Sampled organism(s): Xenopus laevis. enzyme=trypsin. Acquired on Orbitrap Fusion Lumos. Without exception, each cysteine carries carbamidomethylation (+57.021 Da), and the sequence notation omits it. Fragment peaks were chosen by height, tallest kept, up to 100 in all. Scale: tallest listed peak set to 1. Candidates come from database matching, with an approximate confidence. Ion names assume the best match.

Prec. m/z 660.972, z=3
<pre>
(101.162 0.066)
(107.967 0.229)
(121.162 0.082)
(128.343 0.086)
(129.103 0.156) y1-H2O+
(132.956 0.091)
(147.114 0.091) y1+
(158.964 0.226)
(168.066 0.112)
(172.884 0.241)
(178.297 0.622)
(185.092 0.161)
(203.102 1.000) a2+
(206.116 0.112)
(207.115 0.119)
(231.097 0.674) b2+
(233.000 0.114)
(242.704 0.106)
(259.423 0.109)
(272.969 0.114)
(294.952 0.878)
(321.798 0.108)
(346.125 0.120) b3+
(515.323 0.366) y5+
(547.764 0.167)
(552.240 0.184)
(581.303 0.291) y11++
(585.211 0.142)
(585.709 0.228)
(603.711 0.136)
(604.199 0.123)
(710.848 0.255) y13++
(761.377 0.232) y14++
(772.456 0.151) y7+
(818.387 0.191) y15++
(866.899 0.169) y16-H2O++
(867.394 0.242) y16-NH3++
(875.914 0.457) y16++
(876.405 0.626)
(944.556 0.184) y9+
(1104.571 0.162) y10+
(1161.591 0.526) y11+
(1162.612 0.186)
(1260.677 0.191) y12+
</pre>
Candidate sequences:
1. TEDNTCVGCTAEKPGTIK	99%
Molecular formula: C79H133N23O32S2
Calculated mass: 1979.8928 Da
Explained intensity: 50%
Bonds covered: 11 of 17
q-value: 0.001
Protein match: Nuclear pore complex protein Nup153 (nup153.S, A0A1L8FSD4)
Observed mass: 1979.894 Da
Order not shown by the fragments: T1-E2, T10-A11, E12-K13, P14-I17